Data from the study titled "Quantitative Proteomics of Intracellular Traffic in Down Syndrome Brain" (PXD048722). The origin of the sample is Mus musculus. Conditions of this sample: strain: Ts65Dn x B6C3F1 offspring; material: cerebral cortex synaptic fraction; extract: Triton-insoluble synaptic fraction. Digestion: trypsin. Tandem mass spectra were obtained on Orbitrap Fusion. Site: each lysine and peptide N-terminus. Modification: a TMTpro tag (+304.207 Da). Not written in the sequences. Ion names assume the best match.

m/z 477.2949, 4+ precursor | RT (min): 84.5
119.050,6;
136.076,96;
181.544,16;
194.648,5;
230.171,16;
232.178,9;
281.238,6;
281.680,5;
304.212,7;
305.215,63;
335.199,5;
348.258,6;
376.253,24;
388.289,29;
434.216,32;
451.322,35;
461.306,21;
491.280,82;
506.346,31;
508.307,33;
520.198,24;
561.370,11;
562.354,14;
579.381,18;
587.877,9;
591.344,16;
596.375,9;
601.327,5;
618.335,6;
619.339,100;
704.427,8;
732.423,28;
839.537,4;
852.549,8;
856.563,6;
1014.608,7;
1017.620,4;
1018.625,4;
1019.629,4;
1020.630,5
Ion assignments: y1 451.322; y2 579.381; y3++ 506.346; y4++ 587.877; b1 376.253; b2 491.280; b3 619.339; b4 732.423; y2-H2O 561.370; y2-NH3 562.354; y2-NH3++ 281.680; b3-H2O 601.327; a1 348.258; a3 591.344; a4 704.427; YK internal 596.375; immonium Y 136.076; intact tag 305.215
ID: ADQLYKQK
Assignment confidence: firm
Modified residues: only the fixed ones; Monoisotopic mass: 1905.1505 Da; Mass error: -0.0 ppm; Backbone bonds with an ion: 7 of 7